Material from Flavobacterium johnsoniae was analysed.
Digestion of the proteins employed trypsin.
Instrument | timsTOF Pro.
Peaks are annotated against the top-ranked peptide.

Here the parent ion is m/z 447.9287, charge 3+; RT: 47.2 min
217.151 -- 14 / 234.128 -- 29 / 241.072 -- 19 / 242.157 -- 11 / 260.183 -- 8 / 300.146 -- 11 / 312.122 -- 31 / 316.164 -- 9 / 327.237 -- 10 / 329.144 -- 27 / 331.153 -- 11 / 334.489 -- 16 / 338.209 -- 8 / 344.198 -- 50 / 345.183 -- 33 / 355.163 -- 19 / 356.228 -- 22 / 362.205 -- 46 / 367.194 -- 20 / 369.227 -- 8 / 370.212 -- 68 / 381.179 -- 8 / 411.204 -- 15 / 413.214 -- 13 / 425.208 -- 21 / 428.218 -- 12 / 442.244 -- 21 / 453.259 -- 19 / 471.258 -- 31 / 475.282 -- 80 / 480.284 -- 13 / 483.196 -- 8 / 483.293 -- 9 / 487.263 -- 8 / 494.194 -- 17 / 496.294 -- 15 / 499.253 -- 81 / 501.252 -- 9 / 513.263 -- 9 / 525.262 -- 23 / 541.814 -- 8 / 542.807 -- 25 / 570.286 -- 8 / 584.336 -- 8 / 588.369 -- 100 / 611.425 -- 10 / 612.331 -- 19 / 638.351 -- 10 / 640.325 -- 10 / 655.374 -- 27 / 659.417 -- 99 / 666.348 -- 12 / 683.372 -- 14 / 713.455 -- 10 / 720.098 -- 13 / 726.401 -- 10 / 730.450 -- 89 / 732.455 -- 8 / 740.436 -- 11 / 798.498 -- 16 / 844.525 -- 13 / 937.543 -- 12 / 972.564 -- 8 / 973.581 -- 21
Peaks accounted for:
m/z 329.144: internal AQE
m/z 344.198: y3-18
m/z 345.183: y3-17
m/z 362.205: y3
m/z 370.212: b4
m/z 428.218: internal VAQE
m/z 471.258: a5
m/z 475.282: y4
m/z 499.253: b5
m/z 541.814: y10-18^2+
m/z 588.369: y5
m/z 612.331: b6
m/z 655.374: a7
m/z 659.417: y6
m/z 666.348: b7-17
m/z 683.372: b7
m/z 730.450: y7
m/z 972.564: y9
Proposed peptide: AVAQEIAALIQSK
Confidence: 99%
Molecular formula: C59H104N16O19
Theoretical neutral mass: 1340.7664 Da
Precursor error: -1.6 ppm
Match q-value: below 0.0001